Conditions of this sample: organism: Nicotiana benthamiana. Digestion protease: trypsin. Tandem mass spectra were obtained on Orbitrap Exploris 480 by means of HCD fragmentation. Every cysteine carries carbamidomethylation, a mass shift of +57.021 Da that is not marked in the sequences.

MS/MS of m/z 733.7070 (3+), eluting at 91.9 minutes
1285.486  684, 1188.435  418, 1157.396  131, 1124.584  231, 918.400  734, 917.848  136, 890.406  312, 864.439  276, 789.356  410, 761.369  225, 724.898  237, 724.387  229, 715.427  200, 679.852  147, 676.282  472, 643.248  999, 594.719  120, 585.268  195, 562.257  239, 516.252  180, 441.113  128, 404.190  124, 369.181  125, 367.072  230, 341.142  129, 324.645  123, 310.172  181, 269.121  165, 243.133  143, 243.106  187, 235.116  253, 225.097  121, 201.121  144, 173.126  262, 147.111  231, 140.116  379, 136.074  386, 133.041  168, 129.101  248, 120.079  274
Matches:
#1 ANGAELVADPHFLPATAVDYK (very likely, 90%)
Calculated monoisotopic mass: 2198.1008 Da
Bond coverage: 6 of 20
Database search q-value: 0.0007
Precursor neutral mass: 2198.099 Da
Residues the ladder does not order: A1-G3, A4-D9, P10-H11, F12-L13, P14-D19
Annotation:
  147.111 y1
  310.172 y2
  864.439 y8
  1124.584 y10
  679.852 y12^2
  243.106 b3
  129.101 y1-H2O
  225.097 b3-H2O
  120.079 imm. F
  136.074 imm. Y